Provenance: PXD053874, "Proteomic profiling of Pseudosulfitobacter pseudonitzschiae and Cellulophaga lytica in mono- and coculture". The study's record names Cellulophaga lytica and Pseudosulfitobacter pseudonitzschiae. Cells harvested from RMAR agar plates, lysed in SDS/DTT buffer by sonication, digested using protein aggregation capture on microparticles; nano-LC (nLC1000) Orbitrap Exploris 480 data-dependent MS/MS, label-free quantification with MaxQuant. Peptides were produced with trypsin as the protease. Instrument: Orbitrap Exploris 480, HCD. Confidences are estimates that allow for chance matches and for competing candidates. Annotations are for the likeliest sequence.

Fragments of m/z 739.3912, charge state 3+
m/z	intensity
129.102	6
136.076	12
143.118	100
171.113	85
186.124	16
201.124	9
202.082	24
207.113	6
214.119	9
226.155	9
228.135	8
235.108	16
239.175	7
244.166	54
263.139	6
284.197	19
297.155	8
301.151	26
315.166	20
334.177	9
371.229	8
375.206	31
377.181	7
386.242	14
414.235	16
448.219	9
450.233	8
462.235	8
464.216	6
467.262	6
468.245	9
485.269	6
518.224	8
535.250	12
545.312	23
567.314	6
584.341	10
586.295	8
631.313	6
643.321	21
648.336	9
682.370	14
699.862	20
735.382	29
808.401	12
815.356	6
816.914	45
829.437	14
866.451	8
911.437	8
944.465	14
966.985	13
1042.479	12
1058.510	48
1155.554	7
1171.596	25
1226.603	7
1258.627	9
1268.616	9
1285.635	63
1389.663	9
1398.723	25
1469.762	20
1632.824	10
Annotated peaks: 129.10 is y1-18; 136.08 is Imm-Y; 143.12 is a2; 171.11 is b2; 186.12 is int NV-28; 201.12 is int LS; 202.08 is int SN; 207.11 is int YA-28; 214.12 is int NV; 226.16 is y2-18; 228.14 is int IN; 235.11 is int YA; 244.17 is y2; 263.14 is int VY; 284.20 is b3; 297.16 is int LSN-18; 301.15 is int SNV; 315.17 is int LSN; 334.18 is int VYA; 371.23 is b4; 375.21 is y3; 377.18 is int NVY; 414.24 is int VLSN; 448.22 is int NVYA; 462.24 is int YAIN; 464.22 is int SNVY; 467.26 is b5-18; 468.25 is b5-17; 485.27 is b5; 545.31 is y5; 567.31 is b6-17; 584.34 is b6; 586.30 is y10^2+; 643.32 is y11^2+; 682.37 is y6; 699.86 is y12^2+; 735.38 is y13^2+; 808.40 is y14-17^2+; 816.91 is y14^2+; 829.44 is y7; 866.45 is y15^2+; 944.47 is y8; 966.99 is y17^2+; 1058.51 is y9; 1171.60 is y10; 1268.62 is y11-17; 1285.64 is y11; 1398.72 is y12; 1469.76 is y13; 1632.82 is y14
Likeliest peptide: AVLSNVYAINLNDFHGIMPK (confidence 99%)
Mass error: +2.6 ppm
Intensity explained: 89%
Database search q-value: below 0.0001
Protein: Na(+)-translocating NADH-quinone reductase subunit A (nqrA, F0RB65)
Residues: 26-45